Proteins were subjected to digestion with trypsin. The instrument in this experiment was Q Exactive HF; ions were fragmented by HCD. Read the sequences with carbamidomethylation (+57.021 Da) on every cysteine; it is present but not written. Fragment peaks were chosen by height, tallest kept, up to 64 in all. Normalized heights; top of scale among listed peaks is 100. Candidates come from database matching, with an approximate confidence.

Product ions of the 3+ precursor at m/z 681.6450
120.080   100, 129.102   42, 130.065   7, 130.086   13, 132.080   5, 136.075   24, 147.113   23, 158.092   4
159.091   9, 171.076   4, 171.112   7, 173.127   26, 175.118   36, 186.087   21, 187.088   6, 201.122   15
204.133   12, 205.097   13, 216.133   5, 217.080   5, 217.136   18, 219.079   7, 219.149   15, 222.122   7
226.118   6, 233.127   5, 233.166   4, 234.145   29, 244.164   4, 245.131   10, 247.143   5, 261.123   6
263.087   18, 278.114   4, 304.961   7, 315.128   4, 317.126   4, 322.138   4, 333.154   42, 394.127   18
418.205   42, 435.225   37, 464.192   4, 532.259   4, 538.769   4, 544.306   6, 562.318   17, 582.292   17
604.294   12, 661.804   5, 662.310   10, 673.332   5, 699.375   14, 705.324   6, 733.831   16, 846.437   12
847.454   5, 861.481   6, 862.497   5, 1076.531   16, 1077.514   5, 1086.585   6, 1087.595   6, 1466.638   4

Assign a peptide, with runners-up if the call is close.
FGQMLGSN(+0.98)MTEFHSQISK
P(correct): 0.98

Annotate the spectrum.
120.080 immonium F
129.102 y1-H2O
130.086 y1-NH3
147.113 y1
158.092 int GQ-CO
171.112 int LG
173.127 int IS-CO
186.087 int GQ
187.088 b2-H2O
201.122 int IS
205.097 b2
216.133 y2-H2O
217.136 int ML-CO
234.145 y2
245.131 int ML
317.126 int GQM
333.154 b3
464.192 b4
538.769 y9²⁺
544.306 y5-H2O
562.318 y5
604.294 y10²⁺
661.804 y11²⁺
699.375 y6
705.324 y12²⁺
733.831 y13²⁺
846.437 y7
1076.531 y9
1466.638 y13